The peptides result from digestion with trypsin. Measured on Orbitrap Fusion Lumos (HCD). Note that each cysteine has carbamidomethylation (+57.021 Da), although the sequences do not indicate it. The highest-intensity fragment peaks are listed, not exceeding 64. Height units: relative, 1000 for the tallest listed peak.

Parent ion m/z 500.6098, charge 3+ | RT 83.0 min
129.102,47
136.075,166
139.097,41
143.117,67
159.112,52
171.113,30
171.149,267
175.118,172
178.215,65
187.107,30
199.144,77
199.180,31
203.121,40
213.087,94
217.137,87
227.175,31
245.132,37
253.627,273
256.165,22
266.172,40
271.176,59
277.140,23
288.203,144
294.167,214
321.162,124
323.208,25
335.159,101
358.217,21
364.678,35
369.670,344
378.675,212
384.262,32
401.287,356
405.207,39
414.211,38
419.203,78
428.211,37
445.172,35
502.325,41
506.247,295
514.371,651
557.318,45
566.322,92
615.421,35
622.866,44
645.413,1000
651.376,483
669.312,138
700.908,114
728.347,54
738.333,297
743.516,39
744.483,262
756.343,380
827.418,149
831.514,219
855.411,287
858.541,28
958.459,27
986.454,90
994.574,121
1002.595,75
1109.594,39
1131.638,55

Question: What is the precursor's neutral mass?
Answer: Computed: 1498.808 Da. Method: (m/z − 1.00728) × 3.

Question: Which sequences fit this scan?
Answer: RHPDYSVMLLLR
ID confidence: 0.99

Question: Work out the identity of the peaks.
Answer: y1 (175.118), y2 (288.203), y3 (401.287), y4 (514.371), y5 (645.413), y5^2+ (323.208), y6 (744.483), y7 (831.514), y8 (994.574), y9 (1109.594), b2 (294.167), b4 (506.247), b4^2+ (253.627), b5 (669.312), b5^2+ (335.159), b6 (756.343), b6^2+ (378.675), b7 (855.411), b7^2+ (428.211), b8 (986.454), y2-NH3 (271.176), y3-NH3 (384.262), b2-NH3 (277.140), b3-H2O^2+ (187.107), b6-H2O (738.333), b6-H2O^2+ (369.670), b7-H2O^2+ (419.203), a2 (266.172), a6 (728.347), a7 (827.418), a8 (958.459), int. LL-CO (199.180), int. PD (213.087), int. ML-CO (217.137), int. LL (227.175), int. ML (245.132), int. MLL (358.217), Y immonium (136.075)

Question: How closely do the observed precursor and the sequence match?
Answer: A theoretical m/z of 500.6099 puts the error at -0.2 ppm.